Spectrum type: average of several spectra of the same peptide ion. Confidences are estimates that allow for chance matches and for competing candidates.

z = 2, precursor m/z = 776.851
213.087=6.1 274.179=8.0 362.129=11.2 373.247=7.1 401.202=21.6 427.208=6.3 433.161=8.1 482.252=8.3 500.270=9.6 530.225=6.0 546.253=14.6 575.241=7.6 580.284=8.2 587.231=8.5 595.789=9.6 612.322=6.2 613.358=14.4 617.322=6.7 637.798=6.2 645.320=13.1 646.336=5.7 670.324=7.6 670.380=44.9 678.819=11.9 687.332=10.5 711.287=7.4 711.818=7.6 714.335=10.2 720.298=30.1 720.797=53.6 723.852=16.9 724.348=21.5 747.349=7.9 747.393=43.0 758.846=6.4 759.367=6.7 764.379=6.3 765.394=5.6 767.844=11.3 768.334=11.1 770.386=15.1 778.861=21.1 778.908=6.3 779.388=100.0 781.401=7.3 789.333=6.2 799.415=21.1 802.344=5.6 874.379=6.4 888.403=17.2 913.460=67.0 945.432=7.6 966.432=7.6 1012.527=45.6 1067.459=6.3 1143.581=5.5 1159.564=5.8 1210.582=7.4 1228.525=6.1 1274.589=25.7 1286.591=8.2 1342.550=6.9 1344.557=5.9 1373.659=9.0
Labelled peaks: {"y2": 274.18, "y3": 373.25, "b4": 427.21, "b5": 587.23, "y12-H2O++": 711.29, "y12++": 720.30, "y6-NH3": 747.35, "y6": 764.38, "y6 iso1": 765.39, "parent-H2O++": 767.84, "parent-NH3++": 768.33, "y8": 966.43, "y11": 1342.55}
Candidates, best first:
* LPDTC[+57.0215]SDDFEVVR - good, 90%
Modifications: carbamidomethylation on C5; Calculated monoisotopic mass: 1551.6875 Da; Matched intensity: 13%; Cleavages seen: 7 of 12

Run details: The material is from Zea mays. Fragment ions were generated by CID.